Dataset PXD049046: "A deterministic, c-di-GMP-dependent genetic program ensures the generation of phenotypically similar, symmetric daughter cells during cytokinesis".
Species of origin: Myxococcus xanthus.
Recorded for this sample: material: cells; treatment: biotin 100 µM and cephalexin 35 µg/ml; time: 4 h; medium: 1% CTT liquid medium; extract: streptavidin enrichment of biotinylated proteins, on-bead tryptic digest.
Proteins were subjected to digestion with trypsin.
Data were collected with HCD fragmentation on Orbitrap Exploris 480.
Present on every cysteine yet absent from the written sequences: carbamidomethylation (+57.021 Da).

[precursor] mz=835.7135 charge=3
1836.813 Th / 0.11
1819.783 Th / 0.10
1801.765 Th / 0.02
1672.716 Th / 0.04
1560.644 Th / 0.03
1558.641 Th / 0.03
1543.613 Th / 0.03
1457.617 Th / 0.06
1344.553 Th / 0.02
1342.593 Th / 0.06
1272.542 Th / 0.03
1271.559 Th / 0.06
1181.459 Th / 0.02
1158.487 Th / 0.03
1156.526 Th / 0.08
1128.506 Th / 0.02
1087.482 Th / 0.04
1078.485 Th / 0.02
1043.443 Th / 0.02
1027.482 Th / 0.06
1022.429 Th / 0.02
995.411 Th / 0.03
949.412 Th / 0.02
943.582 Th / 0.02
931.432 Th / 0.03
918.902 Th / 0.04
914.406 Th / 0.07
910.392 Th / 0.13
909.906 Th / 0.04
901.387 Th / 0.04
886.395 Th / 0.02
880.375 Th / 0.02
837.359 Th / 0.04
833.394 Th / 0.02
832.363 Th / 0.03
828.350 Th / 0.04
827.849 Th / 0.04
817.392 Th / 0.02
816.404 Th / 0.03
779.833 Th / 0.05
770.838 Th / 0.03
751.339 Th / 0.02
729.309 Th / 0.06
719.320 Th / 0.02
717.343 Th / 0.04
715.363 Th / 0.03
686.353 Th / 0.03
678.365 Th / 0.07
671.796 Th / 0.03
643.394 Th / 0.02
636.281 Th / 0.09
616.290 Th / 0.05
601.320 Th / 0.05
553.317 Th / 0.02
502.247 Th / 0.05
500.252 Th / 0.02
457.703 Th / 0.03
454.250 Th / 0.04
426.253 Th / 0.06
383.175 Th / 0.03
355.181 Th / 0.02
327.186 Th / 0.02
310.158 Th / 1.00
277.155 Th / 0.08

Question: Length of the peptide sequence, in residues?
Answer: Peptide length = 19 residues.

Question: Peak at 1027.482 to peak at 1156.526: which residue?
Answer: Between the peaks lies a gap of 129.044, matching glutamate (E), for which the residue mass is 129.043.

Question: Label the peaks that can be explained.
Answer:
686.35 → y4
277.16 → b2
914.41 → b7
457.70 → b7 2+
1027.48 → b8
1156.53 → b9
1271.56 → b10
636.28 → b10 2+
1342.59 → b11
671.80 → b11 2+
1457.62 → b12
729.31 → b12 2+
1558.64 → b13
779.83 → b13 2+
1672.72 → b14
1819.78 → b15
910.39 → b15 2+
1087.48 → b16 2+
816.40 → y5-NH3
770.84 → b13-H2O 2+
827.85 → b14-H2O 2+
828.35 → b14-NH3 2+
1801.77 → b15-H2O
901.39 → b15-H2O 2+
1078.49 → b16-H2O 2+
1128.51 → b17-NH3 2+
553.32 → internal K[Biotin]VV
601.32 → internal FK[Biotin]V
616.29 → internal NFK[Biotin]
715.36 → internal NFK[Biotin]V
717.34 → internal TNFK[Biotin]

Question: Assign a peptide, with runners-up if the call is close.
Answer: IYEQNHELEDADTNFK[Biotin]VVD 90%